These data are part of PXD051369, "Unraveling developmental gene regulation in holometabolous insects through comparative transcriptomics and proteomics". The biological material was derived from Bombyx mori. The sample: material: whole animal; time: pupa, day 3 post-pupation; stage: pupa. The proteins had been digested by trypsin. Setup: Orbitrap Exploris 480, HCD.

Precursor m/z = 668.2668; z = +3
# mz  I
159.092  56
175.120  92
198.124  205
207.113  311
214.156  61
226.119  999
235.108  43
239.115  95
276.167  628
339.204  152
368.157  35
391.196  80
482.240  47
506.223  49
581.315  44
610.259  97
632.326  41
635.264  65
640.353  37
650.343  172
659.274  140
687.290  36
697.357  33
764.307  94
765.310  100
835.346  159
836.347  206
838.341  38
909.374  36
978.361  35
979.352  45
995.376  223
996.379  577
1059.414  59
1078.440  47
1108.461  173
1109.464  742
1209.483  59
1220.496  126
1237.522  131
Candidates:
1. SFGNEC(+57.02)VMNNYNC(+57.02)EHK (90%)
Modifications: carbamidomethylation on C6 and carbamidomethylation on C13
Elemental formula: C81H119N25O29S3
Precursor mass error: +0.9 ppm
Intensity explained: 8%
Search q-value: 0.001
Peak assignments: 207.113 [y3(2+)] | 235.108 [b2] | 687.290 [y5] | 1078.440 [y8] | 1209.483 [y9]